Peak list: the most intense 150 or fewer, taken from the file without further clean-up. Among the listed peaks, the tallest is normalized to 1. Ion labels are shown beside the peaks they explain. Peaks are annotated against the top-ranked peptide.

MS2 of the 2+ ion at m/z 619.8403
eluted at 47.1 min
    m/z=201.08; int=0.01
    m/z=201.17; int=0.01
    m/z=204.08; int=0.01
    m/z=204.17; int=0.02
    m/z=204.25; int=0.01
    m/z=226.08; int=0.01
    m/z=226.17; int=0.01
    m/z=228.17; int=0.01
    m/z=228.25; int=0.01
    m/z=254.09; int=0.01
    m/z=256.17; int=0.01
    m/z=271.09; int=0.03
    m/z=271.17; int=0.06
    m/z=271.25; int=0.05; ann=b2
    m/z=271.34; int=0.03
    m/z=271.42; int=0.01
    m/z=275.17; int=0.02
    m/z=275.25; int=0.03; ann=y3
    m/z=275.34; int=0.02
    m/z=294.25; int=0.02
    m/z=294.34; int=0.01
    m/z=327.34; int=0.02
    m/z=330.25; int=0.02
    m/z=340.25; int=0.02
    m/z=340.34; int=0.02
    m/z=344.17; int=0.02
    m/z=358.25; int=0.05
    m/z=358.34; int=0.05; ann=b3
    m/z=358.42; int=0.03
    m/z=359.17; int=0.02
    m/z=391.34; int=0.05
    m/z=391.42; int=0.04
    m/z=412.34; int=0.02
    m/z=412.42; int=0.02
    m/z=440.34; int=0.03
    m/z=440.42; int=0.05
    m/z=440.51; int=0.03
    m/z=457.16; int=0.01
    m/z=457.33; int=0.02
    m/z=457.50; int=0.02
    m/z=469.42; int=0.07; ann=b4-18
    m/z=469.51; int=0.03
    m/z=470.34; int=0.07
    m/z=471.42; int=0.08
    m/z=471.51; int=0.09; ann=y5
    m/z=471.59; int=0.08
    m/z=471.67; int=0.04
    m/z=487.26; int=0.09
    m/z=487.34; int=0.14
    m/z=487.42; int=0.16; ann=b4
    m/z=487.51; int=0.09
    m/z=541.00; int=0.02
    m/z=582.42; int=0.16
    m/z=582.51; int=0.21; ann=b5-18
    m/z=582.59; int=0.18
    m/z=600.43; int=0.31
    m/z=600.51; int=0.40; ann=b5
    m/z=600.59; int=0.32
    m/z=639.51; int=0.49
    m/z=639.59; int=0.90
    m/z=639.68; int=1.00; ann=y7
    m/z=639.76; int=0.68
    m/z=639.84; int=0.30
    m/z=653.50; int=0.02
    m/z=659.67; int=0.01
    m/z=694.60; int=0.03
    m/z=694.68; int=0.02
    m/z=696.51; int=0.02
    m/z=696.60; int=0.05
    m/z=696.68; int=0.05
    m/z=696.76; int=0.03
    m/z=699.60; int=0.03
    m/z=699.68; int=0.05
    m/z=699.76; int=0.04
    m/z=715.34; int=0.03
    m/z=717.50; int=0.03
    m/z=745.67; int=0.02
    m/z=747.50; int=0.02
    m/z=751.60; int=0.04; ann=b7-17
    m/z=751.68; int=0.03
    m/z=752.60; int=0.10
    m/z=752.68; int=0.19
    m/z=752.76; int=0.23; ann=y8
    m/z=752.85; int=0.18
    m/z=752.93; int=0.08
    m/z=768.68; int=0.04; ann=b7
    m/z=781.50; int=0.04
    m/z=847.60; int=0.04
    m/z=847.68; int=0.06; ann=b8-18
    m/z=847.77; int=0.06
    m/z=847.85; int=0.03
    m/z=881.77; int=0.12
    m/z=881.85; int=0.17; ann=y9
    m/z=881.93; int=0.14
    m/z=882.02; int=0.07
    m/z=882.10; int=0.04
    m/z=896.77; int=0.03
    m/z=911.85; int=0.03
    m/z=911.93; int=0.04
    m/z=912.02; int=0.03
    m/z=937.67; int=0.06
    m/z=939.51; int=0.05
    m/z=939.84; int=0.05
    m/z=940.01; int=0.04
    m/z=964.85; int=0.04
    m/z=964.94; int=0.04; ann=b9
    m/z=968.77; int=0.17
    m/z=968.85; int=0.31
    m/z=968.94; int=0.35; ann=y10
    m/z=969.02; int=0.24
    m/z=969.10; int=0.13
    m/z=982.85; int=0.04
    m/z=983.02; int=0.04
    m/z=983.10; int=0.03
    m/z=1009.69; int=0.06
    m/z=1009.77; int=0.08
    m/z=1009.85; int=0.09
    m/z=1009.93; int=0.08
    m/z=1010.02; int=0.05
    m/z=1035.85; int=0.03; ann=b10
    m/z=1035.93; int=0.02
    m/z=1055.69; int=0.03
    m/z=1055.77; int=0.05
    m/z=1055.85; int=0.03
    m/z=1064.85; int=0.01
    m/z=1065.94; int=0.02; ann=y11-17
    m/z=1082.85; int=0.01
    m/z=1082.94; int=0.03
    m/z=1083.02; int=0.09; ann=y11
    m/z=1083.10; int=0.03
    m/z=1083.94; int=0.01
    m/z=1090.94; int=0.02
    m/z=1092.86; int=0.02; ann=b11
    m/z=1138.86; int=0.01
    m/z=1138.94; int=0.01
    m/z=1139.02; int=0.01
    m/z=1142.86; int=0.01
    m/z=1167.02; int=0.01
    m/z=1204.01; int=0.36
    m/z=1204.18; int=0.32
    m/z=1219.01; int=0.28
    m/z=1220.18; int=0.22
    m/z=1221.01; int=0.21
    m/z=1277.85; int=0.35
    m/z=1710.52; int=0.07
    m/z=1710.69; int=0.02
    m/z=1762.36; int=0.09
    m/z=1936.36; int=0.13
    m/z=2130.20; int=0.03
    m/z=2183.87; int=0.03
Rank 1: [Carbamidomethyl]-VNSEIPAPVAGK (prob. 0.35); another sequence or form (prob. 0.65)
Measured neutral mass: 1237.666 Da

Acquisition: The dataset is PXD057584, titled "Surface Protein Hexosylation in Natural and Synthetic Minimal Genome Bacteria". The study's record names Mycoplasmoides genitalium G37 and Mycoplasma mycoides subsp. capri str. GM12. Experimental condition: strain: JCVI-Syn3A; material: membrane-enriched cell fraction; genotype: synthetic minimal genome; medium: SP4 medium with 3 mg/mL maltose; time: stationary phase; extract: trypsin/Lys-C digest, C18 cleanup. Enzymatic digestion was performed using trypsin. The spectra were recorded on LTQ Orbitrap Velos Pro. Low-resolution MS/MS; allow 0.5 m/z on fragment masses.